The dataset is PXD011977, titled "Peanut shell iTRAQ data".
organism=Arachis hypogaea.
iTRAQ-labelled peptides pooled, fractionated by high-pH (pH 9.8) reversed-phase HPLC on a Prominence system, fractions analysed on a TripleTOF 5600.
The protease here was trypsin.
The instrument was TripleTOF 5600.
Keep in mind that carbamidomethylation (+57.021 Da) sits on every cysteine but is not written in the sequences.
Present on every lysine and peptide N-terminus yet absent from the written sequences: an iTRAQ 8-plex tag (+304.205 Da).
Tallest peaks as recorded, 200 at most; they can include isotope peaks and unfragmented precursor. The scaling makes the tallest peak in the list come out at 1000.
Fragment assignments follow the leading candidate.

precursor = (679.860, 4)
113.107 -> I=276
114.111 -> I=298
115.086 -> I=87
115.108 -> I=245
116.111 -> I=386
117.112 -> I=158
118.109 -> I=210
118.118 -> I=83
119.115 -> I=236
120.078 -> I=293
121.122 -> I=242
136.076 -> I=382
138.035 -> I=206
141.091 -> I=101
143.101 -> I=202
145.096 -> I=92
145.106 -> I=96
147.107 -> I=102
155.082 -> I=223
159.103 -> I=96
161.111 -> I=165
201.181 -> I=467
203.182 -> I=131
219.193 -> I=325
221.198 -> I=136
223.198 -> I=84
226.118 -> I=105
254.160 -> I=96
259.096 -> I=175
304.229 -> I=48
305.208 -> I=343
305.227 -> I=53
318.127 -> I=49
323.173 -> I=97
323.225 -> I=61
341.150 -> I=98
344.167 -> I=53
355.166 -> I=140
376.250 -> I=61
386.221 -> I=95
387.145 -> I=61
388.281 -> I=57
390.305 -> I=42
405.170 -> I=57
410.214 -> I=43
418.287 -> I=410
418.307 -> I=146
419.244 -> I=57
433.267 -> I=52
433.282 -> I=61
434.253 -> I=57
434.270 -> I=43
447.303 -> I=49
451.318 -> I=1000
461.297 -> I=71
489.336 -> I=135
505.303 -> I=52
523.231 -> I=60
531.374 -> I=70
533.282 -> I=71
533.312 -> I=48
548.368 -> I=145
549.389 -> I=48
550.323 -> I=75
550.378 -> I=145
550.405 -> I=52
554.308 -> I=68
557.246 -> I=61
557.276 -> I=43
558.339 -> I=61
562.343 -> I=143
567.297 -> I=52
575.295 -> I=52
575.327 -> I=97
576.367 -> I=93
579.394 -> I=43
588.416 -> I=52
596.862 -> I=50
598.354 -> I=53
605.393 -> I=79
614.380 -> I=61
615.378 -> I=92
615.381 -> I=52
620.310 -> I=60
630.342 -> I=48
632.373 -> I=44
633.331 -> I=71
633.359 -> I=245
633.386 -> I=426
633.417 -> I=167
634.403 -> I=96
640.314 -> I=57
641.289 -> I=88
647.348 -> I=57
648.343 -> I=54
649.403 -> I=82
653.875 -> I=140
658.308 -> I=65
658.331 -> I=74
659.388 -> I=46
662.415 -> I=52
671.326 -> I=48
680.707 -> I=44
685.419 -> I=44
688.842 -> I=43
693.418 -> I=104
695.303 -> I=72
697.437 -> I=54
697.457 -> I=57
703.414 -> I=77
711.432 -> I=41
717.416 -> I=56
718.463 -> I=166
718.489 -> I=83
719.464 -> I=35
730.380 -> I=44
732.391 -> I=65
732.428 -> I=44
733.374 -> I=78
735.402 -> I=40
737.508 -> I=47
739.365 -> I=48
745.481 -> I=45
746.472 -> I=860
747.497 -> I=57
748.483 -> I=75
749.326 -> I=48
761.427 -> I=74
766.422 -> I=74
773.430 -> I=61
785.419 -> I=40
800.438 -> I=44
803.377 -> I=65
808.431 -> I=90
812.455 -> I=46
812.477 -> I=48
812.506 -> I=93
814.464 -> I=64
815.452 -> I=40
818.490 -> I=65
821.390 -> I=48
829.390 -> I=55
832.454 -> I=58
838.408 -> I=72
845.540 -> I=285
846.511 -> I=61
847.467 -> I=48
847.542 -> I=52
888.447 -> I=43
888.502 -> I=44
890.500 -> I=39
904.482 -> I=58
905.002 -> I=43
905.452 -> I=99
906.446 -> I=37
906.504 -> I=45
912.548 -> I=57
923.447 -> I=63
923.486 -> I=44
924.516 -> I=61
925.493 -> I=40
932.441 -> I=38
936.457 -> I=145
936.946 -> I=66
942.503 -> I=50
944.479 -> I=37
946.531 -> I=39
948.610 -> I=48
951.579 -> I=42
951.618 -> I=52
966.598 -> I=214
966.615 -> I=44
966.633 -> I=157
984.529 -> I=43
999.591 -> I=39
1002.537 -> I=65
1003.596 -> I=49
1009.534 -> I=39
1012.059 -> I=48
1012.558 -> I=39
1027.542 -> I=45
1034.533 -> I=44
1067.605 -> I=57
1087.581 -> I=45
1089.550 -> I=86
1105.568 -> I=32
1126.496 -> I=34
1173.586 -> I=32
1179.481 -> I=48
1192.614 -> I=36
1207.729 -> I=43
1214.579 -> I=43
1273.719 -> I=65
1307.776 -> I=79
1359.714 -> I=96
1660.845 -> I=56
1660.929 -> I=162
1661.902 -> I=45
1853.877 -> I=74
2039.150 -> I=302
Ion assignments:
  451.318 y1
  693.418 y3
  808.431 y4
  923.486 y5
  1214.579 y7
  658.331 y8++
  936.457 y14++
  489.336 b2
  576.367 b3
  633.386 b4
  746.472 b5
  845.540 b6
  562.343 y2-NH3
  905.452 y5-H2O
  1853.877 y14-H2O
  1105.568 y18-H2O++
  615.378 b4-H2O
  390.305 a1
  548.368 a3
  605.393 a4
  318.127 internal SET
  136.076 imm Y
  113.107 tag reporter
  114.111 tag reporter
  115.108 tag reporter
  116.111 tag reporter
  117.112 tag reporter
  118.109 tag reporter
  118.118 tag reporter
  119.115 tag reporter
  121.122 tag reporter
Peptide candidates:
1) IASGLVPGVSSETYQDDNQK [0.90]
PTMs: only the fixed ones; Bond coverage: 11 of 19; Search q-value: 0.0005